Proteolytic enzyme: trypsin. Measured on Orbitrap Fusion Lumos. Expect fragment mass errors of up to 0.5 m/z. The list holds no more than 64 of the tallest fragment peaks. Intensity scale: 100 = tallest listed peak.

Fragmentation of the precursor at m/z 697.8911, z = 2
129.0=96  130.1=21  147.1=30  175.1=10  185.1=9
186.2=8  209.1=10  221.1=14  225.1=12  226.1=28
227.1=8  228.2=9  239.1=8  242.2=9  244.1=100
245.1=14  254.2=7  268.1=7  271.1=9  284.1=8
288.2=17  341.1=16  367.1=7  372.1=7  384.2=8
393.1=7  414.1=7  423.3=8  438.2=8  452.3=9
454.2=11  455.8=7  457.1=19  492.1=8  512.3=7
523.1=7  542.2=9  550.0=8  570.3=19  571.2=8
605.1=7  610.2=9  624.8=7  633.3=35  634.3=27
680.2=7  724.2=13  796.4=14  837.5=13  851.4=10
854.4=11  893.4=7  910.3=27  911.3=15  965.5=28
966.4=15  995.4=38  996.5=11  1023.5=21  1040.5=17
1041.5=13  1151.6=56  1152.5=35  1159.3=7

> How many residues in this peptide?
12 residues.

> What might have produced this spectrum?
ADNRLPENLKPK (prob. 99%)

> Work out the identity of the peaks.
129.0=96[y1-H2O]  130.1=21[?]  147.1=30[y1]  175.1=10[?]  185.1=9[?]
186.2=8[?]  209.1=10[?]  221.1=14[?]  225.1=12[?]  226.1=28[y2-H2O]
227.1=8[?]  228.2=9[?]  239.1=8[?]  242.2=9[?]  244.1=100[y2]
245.1=14[?]  254.2=7[?]  268.1=7[?]  271.1=9[?]  284.1=8[b3-NH3]
288.2=17[?]  341.1=16[?]  367.1=7[?]  372.1=7[y3]  384.2=8[?]
393.1=7[?]  414.1=7[?]  423.3=8[?]  438.2=8[?]  452.3=9[?]
454.2=11[?]  455.8=7[b8²⁺]  457.1=19[b4]  492.1=8[?]  512.3=7[b9²⁺]
523.1=7[?]  542.2=9[a5]  550.0=8[?]  570.3=19[b5]  571.2=8[b5 iso1]
605.1=7[y10²⁺]  610.2=9[?]  624.8=7[b11²⁺]  633.3=35[?]  634.3=27[?]
680.2=7[?]  724.2=13[?]  796.4=14[b7]  837.5=13[?]  851.4=10[?]
854.4=11[?]  893.4=7[b8-NH3]  910.3=27[b8]  911.3=15[b8 iso1]  965.5=28[?]
966.4=15[?]  995.4=38[?]  996.5=11[?]  1023.5=21[b9]  1040.5=17[?]
1041.5=13[?]  1151.6=56[b10]  1152.5=35[b10 iso1]  1159.3=7[?]

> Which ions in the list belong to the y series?
y1, y2, y3 and y10.

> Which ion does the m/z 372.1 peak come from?
You are looking at y3 at m/z 372.1, which corresponds to the last 3 residues (KPK), charge 1+.